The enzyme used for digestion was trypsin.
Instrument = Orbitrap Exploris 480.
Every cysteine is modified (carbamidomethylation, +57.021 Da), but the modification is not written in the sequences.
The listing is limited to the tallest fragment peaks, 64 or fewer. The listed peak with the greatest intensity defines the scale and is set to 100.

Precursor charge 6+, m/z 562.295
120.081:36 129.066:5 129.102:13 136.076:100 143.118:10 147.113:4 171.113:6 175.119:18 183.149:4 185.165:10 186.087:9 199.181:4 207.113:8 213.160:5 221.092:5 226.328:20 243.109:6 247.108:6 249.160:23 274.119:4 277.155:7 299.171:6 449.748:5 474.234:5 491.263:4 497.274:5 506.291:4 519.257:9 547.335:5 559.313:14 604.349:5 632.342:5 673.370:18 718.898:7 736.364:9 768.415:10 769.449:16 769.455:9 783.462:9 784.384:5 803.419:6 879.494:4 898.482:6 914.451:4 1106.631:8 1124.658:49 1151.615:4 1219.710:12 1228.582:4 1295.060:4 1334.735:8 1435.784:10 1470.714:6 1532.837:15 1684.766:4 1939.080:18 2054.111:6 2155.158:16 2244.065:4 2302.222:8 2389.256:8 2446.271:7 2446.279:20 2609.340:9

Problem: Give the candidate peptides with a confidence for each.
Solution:
  YLGQGLQYGSFTDLRHPTDLLSHPLPMRR | high, 99%

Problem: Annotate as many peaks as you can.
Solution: 136.076: Imm-Y, 120.081: Imm-F, 249.160: a2, 2446.279: y21, 1939.080: y16, 175.119: y1, 2155.158: y18, 769.449: y6, 1532.837: y13, 559.313: y4, 1219.710: y10, 1435.784: y12, 143.118: int. LG-CO, 519.257: b5, 2609.340: y22, 186.087: int. GQ, 1106.631: y9, 2389.256: y20, 2302.222: y19, 1334.735: y11, 277.155: b2, 171.113: int. LG, 2054.111: y17, 299.171: int. LGQ, 243.109: int. GQG, 632.342: b6, 604.349: a6, 221.092: int. YG, 497.274: y8^2, 491.263: a5, 1151.615: y19^2

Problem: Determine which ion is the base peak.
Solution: At m/z 136.076: Imm-Y, corresponding to the immonium ion of tyrosine.

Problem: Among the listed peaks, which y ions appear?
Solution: y1, y4, y6, y8, y9, y10, y11, y12, y13, y16, y17, y18, y19, y20, y21 and y22.